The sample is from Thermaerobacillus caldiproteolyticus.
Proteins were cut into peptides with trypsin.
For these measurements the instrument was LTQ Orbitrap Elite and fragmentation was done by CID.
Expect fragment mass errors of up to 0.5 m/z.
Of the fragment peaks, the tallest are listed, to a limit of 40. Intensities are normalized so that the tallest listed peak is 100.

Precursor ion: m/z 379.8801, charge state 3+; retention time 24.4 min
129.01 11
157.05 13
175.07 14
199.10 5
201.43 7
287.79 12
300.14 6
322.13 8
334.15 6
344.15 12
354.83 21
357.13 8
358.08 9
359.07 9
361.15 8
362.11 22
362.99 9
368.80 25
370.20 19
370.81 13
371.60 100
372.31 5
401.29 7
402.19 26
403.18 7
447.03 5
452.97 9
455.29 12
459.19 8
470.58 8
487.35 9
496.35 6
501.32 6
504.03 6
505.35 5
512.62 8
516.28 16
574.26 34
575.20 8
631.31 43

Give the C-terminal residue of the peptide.
Lysine, symbol K.

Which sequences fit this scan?
HEKLEVPASK (prob. 95%)

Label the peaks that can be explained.
402.19 (y4) | 501.32 (y5) | 372.31 (y7++) | 368.80 (b6++) | 452.97 (b8++) | 496.35 (b9++) | 129.01 (y1-H2O) | 487.35 (b9-H2O++) | 403.18 (y4 isotope)